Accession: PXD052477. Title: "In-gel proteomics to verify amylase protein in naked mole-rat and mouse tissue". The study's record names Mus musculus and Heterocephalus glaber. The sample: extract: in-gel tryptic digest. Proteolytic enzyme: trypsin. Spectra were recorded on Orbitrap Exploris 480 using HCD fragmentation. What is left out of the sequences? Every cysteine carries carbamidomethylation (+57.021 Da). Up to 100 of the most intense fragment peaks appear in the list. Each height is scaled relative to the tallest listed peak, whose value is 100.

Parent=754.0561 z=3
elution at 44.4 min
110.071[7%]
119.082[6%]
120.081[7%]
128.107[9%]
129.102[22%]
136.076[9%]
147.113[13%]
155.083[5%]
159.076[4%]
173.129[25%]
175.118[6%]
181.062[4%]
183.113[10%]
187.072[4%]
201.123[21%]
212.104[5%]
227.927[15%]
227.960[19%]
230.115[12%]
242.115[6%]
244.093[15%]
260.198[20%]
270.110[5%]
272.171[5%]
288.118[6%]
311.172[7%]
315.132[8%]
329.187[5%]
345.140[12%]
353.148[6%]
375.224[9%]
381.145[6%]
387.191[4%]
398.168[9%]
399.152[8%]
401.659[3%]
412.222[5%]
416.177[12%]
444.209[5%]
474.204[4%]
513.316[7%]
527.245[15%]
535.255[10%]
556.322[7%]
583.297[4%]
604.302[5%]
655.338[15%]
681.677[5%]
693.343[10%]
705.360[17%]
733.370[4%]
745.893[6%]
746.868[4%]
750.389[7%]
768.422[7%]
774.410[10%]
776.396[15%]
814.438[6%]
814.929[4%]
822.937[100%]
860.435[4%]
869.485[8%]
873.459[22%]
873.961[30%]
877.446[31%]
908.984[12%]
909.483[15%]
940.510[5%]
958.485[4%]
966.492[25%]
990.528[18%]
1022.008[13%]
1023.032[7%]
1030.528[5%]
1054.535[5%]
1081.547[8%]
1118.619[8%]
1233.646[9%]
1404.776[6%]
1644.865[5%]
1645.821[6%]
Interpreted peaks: 129.102 -> y1-H2O | 147.113 -> y1 | 155.083 -> int PG | 159.076 -> int DA-CO | 173.129 -> a2 | 183.113 -> b2-H2O | 187.072 -> int DA | 201.123 -> b2 | 212.104 -> int TQ-H2O | 230.115 -> int TQ | 242.115 -> int PGS | 244.093 -> int QD | 260.198 -> y2 | 270.110 -> int DAT-H2O | 288.118 -> int DAT | 311.172 -> b3-H2O | 315.132 -> int QDA | 329.187 -> b3 | 345.140 -> int TQD | 375.224 -> y3 | 412.222 -> int PGSGL | 416.177 -> int TQDA | 444.209 -> b4 | 527.245 -> int PGSGLD | 535.255 -> y4 | 705.360 -> y6 | 745.893 -> y14^2+ | 774.410 -> y15^2+ | 776.396 -> y7 | 822.937 -> y16^2+ | 873.459 -> y17^2+ | 873.961 -> y17^2+ isotope | 877.446 -> y8 | 908.984 -> y18^2+ | 909.483 -> y18^2+ isotope | 966.492 -> y19^2+ | 990.528 -> y9 | 1022.008 -> y20-NH3^2+ | 1030.528 -> y20^2+ | 1118.619 -> y10 | 1233.646 -> y11 | 1644.865 -> y16
Putative peptide: VTQDATPGSGLDKITAGLCDLK (99%)
Modifications: only the fixed ones
Monoisotopic mass: 2259.1417 Da
Bond coverage: 17 of 21
Source protein: Hydroxymethylglutaryl-CoA synthase (HMGCS1, G5BCR6)
Protein positions: 388-409
Neutral mass: 2259.146 Da
Residues whose order the peaks leave open: V1-T2, S9-L11, G17-L18